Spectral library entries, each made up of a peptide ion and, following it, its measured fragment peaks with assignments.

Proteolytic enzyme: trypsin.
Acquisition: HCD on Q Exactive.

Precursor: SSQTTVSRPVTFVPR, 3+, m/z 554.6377
[
x: 680.391; relInt: 100; ion: y12^2
x: 629.868; relInt: 54; ion: y11^2
x: 743.440; relInt: 45
x: 529.809; relInt: 33; ion: y9^2
x: 744.424; relInt: 31; ion: y13^2
x: 579.343; relInt: 29; ion: y10^2
x: 815.479; relInt: 24; ion: y7
x: 735.908; relInt: 22; ion: y13-NH3^2
x: 490.610; relInt: 18
x: 435.774; relInt: 18
x: 147.077; relInt: 16; ion: a2
x: 175.071; relInt: 12; ion: b2
x: 255.145; relInt: 12; ion: y2-NH3
x: 120.081; relInt: 10; ion: immonium F
x: 672.393; relInt: 9
x: 129.066; relInt: 9
x: 484.607; relInt: 9
x: 816.467; relInt: 5
x: 619.358; relInt: 5; ion: y5
x: 303.036; relInt: 4
x: 662.375; relInt: 4
x: 272.171; relInt: 4; ion: y2
x: 211.503; relInt: 4
x: 173.128; relInt: 4
x: 285.118; relInt: 4; ion: b3-H2O
x: 671.379; relInt: 4; ion: y12-H2O^2
x: 658.368; relInt: 3
x: 735.409; relInt: 3; ion: y13-H2O^2
x: 175.118; relInt: 3; ion: y1
x: 136.076; relInt: 3
x: 518.305; relInt: 3; ion: y4
x: 685.378; relInt: 3
x: 211.483; relInt: 3
x: 157.060; relInt: 3; ion: b2-H2O
x: 1640.678; relInt: 3
x: 371.238; relInt: 3; ion: y3
x: 187.108; relInt: 3; ion: internal VS
x: 486.288; relInt: 3; ion: y8^2
x: 313.114; relInt: 3
x: 230.114; relInt: 3; ion: internal QT
x: 216.098; relInt: 2; ion: internal SQ
x: 202.119; relInt: 2; ion: internal QT-CO
x: 620.877; relInt: 2
x: 178.052; relInt: 2
x: 188.138; relInt: 2
]
Conf.: 0.99